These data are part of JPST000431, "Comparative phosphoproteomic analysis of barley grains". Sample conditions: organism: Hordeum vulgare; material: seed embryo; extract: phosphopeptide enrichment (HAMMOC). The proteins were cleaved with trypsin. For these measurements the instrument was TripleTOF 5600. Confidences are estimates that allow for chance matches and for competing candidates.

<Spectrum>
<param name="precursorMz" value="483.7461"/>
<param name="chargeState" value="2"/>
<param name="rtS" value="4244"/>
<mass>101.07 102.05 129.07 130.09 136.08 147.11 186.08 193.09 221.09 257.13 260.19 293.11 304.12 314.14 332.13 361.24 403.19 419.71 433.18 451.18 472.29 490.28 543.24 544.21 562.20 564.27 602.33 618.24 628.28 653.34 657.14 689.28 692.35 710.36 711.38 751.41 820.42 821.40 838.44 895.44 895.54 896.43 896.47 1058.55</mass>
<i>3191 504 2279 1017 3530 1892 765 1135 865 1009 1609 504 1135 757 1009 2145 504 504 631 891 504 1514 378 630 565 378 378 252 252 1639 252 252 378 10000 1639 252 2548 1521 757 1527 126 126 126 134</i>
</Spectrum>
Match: AGQGYETLK (prob. 0.99)
Theoretical neutral mass: 965.4818 Da
Intensity explained: 74%
Bonds covered: 8 of 8
Observed mass: 965.478 Da
Residues whose order the peaks leave open: none
Ions assigned: 101.07 = a2, 102.05 = imm E, 129.07 = b2, 130.09 = y1-NH3, 136.08 = imm Y, 147.11 = y1, 260.19 = y2, 314.14 = b4, 361.24 = y3, 419.71 = y7 2+, 451.18 = internal-GYET, 490.28 = y4, 653.34 = y5, 689.28 = b7-H2O, 692.35 = y6-H2O, 710.36 = y6, 820.42 = y7-H2O, 821.40 = y7-NH3, 838.44 = y7, 895.44 = y8